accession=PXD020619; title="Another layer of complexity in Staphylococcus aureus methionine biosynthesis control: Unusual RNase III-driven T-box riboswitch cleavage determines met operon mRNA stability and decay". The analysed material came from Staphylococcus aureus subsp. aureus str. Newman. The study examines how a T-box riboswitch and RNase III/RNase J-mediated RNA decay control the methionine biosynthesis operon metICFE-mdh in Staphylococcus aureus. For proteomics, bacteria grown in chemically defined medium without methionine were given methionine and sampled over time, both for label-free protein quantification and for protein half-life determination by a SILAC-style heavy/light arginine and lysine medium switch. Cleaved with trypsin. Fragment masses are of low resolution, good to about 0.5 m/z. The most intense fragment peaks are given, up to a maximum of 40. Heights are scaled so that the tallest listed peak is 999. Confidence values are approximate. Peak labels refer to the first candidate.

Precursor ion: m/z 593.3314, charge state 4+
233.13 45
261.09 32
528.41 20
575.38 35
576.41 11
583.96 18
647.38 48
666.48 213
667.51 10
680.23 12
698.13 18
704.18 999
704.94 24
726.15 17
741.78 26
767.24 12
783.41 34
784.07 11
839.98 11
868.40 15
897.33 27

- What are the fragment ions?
  y6 at 666.48, y10^2 at 575.38, y14^2 at 783.41, y17^2 +GGI at 897.33, y18^3 +F at 647.38, y20^3 +LG at 704.18, y21^3 +I at 741.78, b2 +FI at 261.09, a2 at 233.13, y6+i at 667.51

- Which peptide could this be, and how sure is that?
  {"FILGFGGIDDDALK[+8.0142]PHVDALIK[+8.0142]": "almost certain, 99%"}

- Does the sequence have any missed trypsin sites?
  No, none.

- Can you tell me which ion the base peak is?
  The peak at m/z 704.18 comes from y20^3, that is, the last 20 residues (LGFGGIDDDALKPHVDALIK), charge 3+.